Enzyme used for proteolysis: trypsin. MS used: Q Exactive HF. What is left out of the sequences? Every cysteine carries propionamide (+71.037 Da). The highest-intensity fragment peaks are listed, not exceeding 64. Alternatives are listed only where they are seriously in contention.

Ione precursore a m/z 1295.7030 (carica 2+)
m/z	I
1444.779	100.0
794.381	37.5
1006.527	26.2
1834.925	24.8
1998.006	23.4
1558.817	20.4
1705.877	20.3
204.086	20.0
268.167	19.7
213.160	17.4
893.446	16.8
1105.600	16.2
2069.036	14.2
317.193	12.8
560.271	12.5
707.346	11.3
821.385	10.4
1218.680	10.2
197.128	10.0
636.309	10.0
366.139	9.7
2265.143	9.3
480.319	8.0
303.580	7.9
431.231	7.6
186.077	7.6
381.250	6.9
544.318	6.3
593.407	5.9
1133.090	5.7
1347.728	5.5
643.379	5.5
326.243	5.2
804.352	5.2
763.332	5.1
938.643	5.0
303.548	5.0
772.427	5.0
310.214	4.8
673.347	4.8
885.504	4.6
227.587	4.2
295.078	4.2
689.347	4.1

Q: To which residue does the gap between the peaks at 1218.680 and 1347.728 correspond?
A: The distance between the peaks is 129.048, which fits the residue mass of glutamate (E), 129.043.

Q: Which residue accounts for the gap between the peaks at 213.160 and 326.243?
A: The distance between the peaks is 113.083, which fits the residue mass of leucine or isoleucine (L/I), 113.084.

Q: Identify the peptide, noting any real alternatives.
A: LVLPVAYEFNPELVLVSAGFDAAR 99%

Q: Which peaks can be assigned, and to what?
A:
- 317.193: y3
- 636.309: y6
- 707.346: y7
- 794.381: y8
- 893.446: y9
- 1006.527: y10
- 1105.600: y11
- 1218.680: y12
- 1347.728: y13
- 1444.779: y14
- 1558.817: y15
- 1705.877: y16
- 1834.925: y17
- 1998.006: y18
- 2069.036: y19
- 2265.143: y21
- 1133.090: y21(2+)
- 213.160: b2
- 326.243: b3
- 593.407: b6
- 885.504: b8
- 689.347: y7-H2O
- 197.128: internal-PV
- 268.167: internal-PVA
- 310.214: internal-VLP
- 381.250: internal-LPVA
- 431.231: internal-PVAY
- 560.271: internal-PVAYE

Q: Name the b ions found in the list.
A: b2, b3, b6 and b8.

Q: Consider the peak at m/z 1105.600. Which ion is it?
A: The m/z 1105.600 peak is y11, meaning the last 11 residues (VLVSAGFDAAR), charge 1+.

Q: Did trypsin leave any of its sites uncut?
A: Zero missed sites.